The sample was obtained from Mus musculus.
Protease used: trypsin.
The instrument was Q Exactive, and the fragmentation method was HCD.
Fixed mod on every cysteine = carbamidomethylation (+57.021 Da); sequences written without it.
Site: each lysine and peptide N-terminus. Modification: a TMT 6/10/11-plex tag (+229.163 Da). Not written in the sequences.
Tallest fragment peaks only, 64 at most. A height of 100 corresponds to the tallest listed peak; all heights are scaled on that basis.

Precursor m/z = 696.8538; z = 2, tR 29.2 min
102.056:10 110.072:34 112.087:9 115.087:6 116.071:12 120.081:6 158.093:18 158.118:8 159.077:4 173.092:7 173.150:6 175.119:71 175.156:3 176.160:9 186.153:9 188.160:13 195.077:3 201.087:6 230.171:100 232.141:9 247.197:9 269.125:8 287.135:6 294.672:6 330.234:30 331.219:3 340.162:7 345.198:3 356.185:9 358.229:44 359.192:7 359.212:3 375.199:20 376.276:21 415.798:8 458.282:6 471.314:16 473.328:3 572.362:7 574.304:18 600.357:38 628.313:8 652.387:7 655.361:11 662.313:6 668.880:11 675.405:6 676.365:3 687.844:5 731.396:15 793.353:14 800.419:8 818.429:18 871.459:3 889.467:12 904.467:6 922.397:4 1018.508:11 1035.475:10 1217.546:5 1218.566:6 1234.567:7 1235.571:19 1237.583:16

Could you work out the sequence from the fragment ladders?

The precursor at m/z 696.8538, charge 2+, has a neutral mass of 1391.693 Da.

y ladder, starting at 19.018 for water plus a proton, read from the C-terminus:
y1 175.119: +156.101 = R
y3 375.199: +200.080 = a gap, perhaps A + E
y? 662.313: +287.114 = a gap, perhaps T + W
y? 793.353: +131.040 = M
y? 922.397: +129.044 = E
y? 1035.475: +113.078 = L/I
From the last y ion to the intact peptide (MH+): 357.23 = Q with the terminal +229.16

b ions, from the N-terminus, starting at a proton (1.007):
b1 358.229: +357.222 = Q with the terminal +229.16
b2 471.314: +113.085 = L/I
b3 600.357: +129.043 = E
b4 731.396: +131.039 = M
b5 818.429: +87.033 = S
b6 889.467: +71.038 = A
b7 1018.508: +129.041 = E
From the last b ion up to MH+ less water: 356.18 = a gap, not read here

Together the steps give QLEMSAE{200.080}R, with each open stretch written as its mass. Any L could be I.

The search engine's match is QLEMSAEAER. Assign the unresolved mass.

200.080 = AE (calculated 200.080)
The peptide's calculated mass is 1391.692 Da.

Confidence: very strong
Ions assigned:
- y1, 175.119
- y3, 375.199
- y6, 662.313
- y7, 793.353
- y8, 922.397
- y9, 1035.475
- b1, 358.229
- b2, 471.314
- b3, 600.357
- b4, 731.396
- b5, 818.429
- b6, 889.467
- b7, 1018.508
- y1-NH3, 158.093
- y2-NH3, 287.135
- b5-H2O, 800.419
- b6-H2O, 871.459
- a1, 330.234
- a3, 572.362
- p-H2O++, 687.844
- int(SA), 159.077
- int(AE-CO), 173.092
- int(AE), 201.087
- immonium E, 102.056
- immonium R-NH3, 112.087
- cleaved tag, 230.171